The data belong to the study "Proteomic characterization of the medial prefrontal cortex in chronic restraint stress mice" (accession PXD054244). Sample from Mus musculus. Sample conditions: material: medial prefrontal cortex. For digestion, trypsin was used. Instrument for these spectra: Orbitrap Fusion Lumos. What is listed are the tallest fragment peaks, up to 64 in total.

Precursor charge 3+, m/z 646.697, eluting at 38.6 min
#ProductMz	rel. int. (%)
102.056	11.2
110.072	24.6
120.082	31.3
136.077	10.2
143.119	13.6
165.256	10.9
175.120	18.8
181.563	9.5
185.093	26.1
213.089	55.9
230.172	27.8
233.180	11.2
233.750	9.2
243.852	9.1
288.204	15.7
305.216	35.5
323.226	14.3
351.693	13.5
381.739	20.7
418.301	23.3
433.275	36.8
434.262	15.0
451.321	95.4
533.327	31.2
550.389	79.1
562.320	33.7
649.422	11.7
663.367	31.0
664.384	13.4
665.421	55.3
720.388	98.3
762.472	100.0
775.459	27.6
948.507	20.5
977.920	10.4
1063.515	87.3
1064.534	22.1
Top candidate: [TMTpro]-QETGIDDIPDVK[TMTpro]
Conf.: 99%
Calculated mass: 1937.0603 Da
Matched intensity: 60%
Backbone bonds with an ion: 9 of 11
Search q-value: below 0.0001
Protein match: Volume-regulated anion channel subunit LRRC8C (Lrrc8c, Q8R502)
Location: 356-367
Taxon: Mus musculus
Fragment assignments:
imm(E) 102.056
internal PD-CO 185.093
internal PD 213.089
tag ion 305.216
y4++ 381.739
b1 433.275
y1 451.321
y2 550.389
b2 562.320
b3 663.367
y3 665.421
b4 720.388
y4 762.472
b6 948.507